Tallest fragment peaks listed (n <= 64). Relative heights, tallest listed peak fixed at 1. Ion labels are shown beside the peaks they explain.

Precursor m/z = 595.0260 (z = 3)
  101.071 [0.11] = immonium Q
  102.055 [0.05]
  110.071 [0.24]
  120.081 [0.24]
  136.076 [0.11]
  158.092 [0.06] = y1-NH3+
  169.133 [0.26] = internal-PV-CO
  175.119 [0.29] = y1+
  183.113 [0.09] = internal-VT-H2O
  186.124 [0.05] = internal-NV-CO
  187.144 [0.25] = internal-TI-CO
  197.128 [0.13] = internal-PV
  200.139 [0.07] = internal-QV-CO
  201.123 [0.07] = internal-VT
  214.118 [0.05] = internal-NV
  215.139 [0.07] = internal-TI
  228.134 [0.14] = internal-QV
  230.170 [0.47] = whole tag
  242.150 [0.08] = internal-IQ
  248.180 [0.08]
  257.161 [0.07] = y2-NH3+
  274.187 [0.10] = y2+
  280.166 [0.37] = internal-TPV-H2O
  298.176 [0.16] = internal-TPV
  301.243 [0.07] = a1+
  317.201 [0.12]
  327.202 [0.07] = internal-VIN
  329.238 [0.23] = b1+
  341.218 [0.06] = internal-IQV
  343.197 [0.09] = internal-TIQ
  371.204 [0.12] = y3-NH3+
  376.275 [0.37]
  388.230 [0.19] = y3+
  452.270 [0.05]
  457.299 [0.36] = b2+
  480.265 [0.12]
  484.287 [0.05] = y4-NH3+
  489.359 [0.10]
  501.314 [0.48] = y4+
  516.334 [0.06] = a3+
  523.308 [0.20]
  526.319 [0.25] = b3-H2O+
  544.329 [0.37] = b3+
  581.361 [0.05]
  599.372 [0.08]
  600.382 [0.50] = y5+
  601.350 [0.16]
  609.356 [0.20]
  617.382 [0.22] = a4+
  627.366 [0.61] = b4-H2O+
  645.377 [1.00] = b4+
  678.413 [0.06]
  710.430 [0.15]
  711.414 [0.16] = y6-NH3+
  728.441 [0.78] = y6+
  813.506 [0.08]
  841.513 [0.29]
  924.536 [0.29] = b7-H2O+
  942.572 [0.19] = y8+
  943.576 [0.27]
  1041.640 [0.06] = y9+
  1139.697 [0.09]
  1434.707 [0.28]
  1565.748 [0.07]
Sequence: (+229.16)-VQSTPVTIQVINVR, probability 0.99
Mods: a TMT 6/10/11-plex tag on the N-terminus
Elemental formula: C76[13C]4H140N21[15N]O23
Matched intensity: 72%
Bond coverage: 12 of 13
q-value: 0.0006
Protein: Desmoglein-3 (DSG3, P32926)
Position in protein: 365-378
Protein's organism: Homo sapiens

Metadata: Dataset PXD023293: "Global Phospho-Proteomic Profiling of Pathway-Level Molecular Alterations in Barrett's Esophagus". Origin (species): Homo sapiens. Sample details: material: esophageal biopsy; multiplexed: Barrett's esophagus, paired adjacent normal and non-Barrett's control biopsies. Protein cleavage by trypsin. MS used: Q Exactive HF-X. Multiply charged fragments may be listed at their singly charged m/z, since the data were charge-deconvoluted.